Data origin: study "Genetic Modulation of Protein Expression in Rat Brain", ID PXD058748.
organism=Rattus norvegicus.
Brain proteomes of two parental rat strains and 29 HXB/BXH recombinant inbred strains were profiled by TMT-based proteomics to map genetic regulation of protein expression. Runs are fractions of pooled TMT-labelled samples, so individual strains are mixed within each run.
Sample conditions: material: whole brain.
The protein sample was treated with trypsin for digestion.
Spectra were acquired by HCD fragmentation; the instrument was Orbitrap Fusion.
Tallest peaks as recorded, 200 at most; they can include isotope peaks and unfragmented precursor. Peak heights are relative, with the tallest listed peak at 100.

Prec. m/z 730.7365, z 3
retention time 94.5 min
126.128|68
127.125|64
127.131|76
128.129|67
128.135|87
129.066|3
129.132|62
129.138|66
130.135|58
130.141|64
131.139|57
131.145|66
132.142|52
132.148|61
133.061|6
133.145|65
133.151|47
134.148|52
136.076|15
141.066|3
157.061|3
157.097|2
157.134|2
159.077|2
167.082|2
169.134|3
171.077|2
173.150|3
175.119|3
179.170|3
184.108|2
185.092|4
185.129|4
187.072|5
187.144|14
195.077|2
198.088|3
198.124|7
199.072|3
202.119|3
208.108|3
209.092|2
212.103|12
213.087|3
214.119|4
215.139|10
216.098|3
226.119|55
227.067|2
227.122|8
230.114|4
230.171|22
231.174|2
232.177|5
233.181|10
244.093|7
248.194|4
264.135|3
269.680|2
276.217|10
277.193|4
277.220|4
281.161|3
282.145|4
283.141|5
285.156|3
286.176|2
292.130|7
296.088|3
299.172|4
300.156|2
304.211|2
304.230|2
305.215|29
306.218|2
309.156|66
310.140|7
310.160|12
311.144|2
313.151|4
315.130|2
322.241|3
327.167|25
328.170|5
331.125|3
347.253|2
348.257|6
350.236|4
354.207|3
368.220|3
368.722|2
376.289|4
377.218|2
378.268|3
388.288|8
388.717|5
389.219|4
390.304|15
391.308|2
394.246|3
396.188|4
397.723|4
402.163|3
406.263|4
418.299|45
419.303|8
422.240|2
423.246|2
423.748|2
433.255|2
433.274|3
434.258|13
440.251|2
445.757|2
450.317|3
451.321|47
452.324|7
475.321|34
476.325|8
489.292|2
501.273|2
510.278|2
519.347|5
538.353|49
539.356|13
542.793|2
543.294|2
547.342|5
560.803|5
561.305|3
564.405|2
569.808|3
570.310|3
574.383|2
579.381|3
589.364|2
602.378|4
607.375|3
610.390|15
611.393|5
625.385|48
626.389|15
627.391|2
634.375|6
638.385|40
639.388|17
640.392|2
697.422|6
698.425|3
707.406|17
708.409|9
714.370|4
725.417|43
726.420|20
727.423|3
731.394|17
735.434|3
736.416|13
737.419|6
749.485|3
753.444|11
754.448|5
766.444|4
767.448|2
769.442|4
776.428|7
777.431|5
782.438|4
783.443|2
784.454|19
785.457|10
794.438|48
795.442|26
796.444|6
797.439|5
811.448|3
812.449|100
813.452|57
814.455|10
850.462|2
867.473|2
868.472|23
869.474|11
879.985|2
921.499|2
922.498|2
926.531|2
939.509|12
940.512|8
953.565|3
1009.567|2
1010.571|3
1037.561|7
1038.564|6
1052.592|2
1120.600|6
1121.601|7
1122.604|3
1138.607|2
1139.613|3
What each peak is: {"451.321": "y1 +K(+304.21)", "538.353": "y2 +S", "269.680": "y2^2", "625.385": "y3 +S", "753.444": "y4 +Q", "868.472": "y5 +D", "939.509": "y6 +A", "1052.592": "y7 +L", "418.299": "b1 +(+304.21)-I", "475.321": "b2 +G", "638.385": "b3 +Y", "725.417": "b4 +S", "812.449": "b5 +S", "1037.561": "b7 +PQ", "1138.607": "b8 +T", "607.375": "y3-18", "735.434": "y4-18", "736.416": "y4-17", "368.220": "y4-18^2", "850.462": "y5-18", "921.499": "y6-18", "707.406": "b4-18", "794.438": "b5-18", "1120.600": "b8-18", "390.304": "a1", "610.390": "a3", "697.422": "a4", "784.454": "a5", "1009.567": "a7", "157.097": "int. SP-28", "157.134": "int. LA-28", "159.077": "int. AD-28", "167.082": "int. SP-18", "185.092": "int. SP", "185.129": "int. LA", "187.072": "int. AD", "187.144": "int. TL-28", "198.088": "int. QS-18", "198.124": "int. PQ-28", "202.119": "int. QT-28", "212.103": "int. QT-18", "215.139": "int. TL", "216.098": "int. QS", "226.119": "int. PQ", "230.114": "int. QT", "244.093": "int. DQ", "286.176": "int. TLA", "300.156": "int. LAD", "309.156": "int. PQT-18", "313.151": "int. SPQ", "315.130": "int. ADQ", "327.167": "int. PQT", "331.125": "int. DQS", "402.163": "int. ADQS", "440.251": "int. PQTL", "136.076": "imm Y", "305.215": "intact tag", "126.128": "reporter ion", "127.125": "reporter ion", "127.131": "reporter ion", "128.129": "reporter ion", "128.135": "reporter ion", "129.132": "reporter ion", "129.138": "reporter ion", "130.135": "reporter ion", "130.141": "reporter ion", "131.139": "reporter ion", "131.145": "reporter ion", "132.142": "reporter ion", "132.148": "reporter ion", "133.145": "reporter ion", "133.151": "reporter ion", "134.148": "reporter ion", "227.122": "int. PQ+i", "306.218": "intact tag+i", "310.160": "int. PQT-18+i", "328.170": "int. PQT+i", "368.722": "y4-18^2+i", "391.308": "a1+i", "419.303": "b1+i", "452.324": "y1+i", "476.325": "b2+i", "539.356": "y2+i", "611.393": "a3+i", "626.389": "y3+i", "627.391": "y3+2i", "639.388": "b3+i", "640.392": "b3+2i", "698.425": "a4+i", "708.409": "b4-18+i", "726.420": "b4+i", "727.423": "b4+2i", "737.419": "y4-17+i", "754.448": "y4+i", "785.457": "a5+i", "795.442": "b5-18+i", "796.444": "b5-18+2i", "813.452": "b5+i", "814.455": "b5+2i", "869.474": "y5+i", "922.498": "y6-18+i", "940.512": "y6+i", "1010.571": "a7+i", "1038.564": "b7+i", "1121.601": "b8-18+i", "1122.604": "b8-18+2i", "1139.613": "b8+i"}
Candidate peptides: {"(+304.21)-IGYSSPQTLADQSSK(+304.21)": "high"}
Modifications: a TMTpro tag on the N-terminus and a TMTpro tag on K15; Molecular formula: C83[13C]14H158N20[15N]4O32; Matched intensity: 86%; Bonds covered: 13 of 14; From protein: Fatty acid CoA ligase Acsl3 (Acsl3, Q63151); Position in protein: 349-363; Precursor neutral mass: 2189.188 Da